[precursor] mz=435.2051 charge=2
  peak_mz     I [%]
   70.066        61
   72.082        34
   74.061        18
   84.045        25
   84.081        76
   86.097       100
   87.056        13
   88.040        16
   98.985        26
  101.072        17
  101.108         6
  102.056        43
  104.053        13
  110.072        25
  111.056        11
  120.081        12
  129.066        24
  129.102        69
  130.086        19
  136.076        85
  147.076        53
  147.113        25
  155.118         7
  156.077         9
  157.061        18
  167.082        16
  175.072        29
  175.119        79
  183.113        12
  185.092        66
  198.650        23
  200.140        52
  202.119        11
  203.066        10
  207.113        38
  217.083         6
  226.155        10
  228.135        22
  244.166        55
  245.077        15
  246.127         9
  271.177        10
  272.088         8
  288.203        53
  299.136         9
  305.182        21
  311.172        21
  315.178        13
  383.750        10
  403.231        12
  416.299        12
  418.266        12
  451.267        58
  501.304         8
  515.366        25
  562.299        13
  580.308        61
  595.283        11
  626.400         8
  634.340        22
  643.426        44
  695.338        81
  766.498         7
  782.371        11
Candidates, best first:
* SSDEYIR: near certain, 99%
Modified residues: none
Molecular formula: C36H56N10O15
Matched intensity: 42%
Bond coverage: 6 of 6
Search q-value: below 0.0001
Protein: AAA-ATPase-like domain-containing protein (TPHV1_40173, A0A0B7H0A8)
Residues the ladder does not order: none
Labelled peaks:
L/I immonium: 86.097
Y immonium: 136.076
y5: 695.338
y1: 175.119
y4: 580.308
y3: 451.267
y2: 288.203
a2: 147.076
E immonium: 102.056
b2: 175.072
E-H2O immonium: 84.045
b2-H2O: 157.061
D immonium: 88.040
y4-H2O: 562.299
y6: 782.371
y2-NH3: 271.177
b3-H2O: 272.088

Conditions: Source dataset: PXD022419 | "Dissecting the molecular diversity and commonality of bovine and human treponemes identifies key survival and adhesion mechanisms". Sample details: organism: Treponema phagedenis; material: cell pellet. enzyme=trypsin. Instrument for these spectra: Q Exactive.